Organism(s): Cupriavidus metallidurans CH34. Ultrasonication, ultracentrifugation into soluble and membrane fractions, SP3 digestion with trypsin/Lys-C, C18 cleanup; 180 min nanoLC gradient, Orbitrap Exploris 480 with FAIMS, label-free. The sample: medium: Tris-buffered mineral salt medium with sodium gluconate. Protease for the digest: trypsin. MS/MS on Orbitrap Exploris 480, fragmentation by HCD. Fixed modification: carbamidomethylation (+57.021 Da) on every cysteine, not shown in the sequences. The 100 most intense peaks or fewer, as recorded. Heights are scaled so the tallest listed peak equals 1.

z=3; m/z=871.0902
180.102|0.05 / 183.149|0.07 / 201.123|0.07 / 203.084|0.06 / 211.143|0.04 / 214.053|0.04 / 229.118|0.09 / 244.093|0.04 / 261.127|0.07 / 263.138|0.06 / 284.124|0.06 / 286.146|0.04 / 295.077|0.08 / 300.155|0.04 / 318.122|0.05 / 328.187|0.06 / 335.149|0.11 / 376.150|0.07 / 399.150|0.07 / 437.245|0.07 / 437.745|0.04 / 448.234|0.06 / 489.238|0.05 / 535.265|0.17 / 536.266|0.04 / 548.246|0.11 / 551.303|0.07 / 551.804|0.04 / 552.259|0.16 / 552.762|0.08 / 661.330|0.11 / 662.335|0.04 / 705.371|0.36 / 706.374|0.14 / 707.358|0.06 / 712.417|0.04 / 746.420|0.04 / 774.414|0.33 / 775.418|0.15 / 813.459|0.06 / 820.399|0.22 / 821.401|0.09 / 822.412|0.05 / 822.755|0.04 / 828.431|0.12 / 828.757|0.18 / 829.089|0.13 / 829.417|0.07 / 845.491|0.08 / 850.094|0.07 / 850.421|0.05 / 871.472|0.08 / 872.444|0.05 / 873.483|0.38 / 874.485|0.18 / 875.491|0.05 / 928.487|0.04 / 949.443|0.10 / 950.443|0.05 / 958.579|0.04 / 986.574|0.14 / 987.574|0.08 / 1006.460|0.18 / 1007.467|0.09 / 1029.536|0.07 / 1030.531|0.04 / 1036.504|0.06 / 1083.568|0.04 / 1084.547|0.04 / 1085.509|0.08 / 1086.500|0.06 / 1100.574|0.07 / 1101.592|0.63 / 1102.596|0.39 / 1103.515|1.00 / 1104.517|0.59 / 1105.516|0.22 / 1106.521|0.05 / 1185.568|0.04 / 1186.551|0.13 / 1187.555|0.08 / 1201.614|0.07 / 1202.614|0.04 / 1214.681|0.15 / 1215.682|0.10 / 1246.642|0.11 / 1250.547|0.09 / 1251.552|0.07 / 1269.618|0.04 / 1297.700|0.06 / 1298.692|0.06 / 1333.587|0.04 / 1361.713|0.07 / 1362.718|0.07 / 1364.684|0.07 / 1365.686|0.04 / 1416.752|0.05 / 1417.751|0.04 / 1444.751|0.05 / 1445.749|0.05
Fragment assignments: y2 +CR = 335.149; y3 +I = 448.234; y4 +S = 535.265; y6 +GL = 705.371; y7 +D = 820.399; y8 +E = 949.443; y9 +G = 1006.460; y10 +P = 1103.515; y10^2 = 552.259; y11 +M[Oxidation] = 1250.547; b4 = 548.246; b5 +L = 661.330; b6 +L = 774.414; b7 +V = 873.483; b7^2 = 437.245; b8 +L = 986.574; b9 +D = 1101.592; b9^2 = 551.303; b10 +L = 1214.681; b11 +M[Oxidation] = 1361.713; y2-NH3 = 318.122; y10-H2O = 1085.509; y11-CH4SO = 1186.551; y12-CH4SO = 1333.587; b12-CH4SO = 1444.751; a6 = 746.420; a7 = 845.491; internal-LS = 201.123; internal-DL = 229.118; internal-LM[Oxidation] = 261.127; internal-PGE = 284.124; internal-M[Oxidation]M[Oxidation] = 295.077; internal-VLD = 328.187; internal-PGED = 399.150; internal-LDLM[Oxidation] = 489.238; b7^2 iso1 = 437.745; y4 iso1 = 536.266; b9^2 iso1 = 551.804; y10^2 iso1 = 552.762; b5 iso1 = 662.335; y6 iso1 = 706.374; b6 iso1 = 775.418; y7 iso1 = 821.401; y7 iso2 = 822.412; b7 iso1 = 874.485; b7 iso2 = 875.491; y8 iso1 = 950.443; b8 iso1 = 987.574; y9 iso1 = 1007.467; b9 iso1 = 1102.596; y10 iso1 = 1104.517; y10 iso2 = 1105.516; y10 iso3 = 1106.521; y11-CH4SO iso1 = 1187.555; b10 iso1 = 1215.682; y11 iso1 = 1251.552; b11 iso1 = 1362.718; b12-CH4SO iso1 = 1445.749
Candidate peptides:
1. ERFDLLVLDLM[Oxidation]M[Oxidation]PGEDGLSICR (confidence 99%)
Molecular formula: C111H183N29O37S3
Calculated monoisotopic mass: 2610.2492 Da
Error: -0.2 ppm
Intensity explained: 76%
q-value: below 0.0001
Species: Cupriavidus metallidurans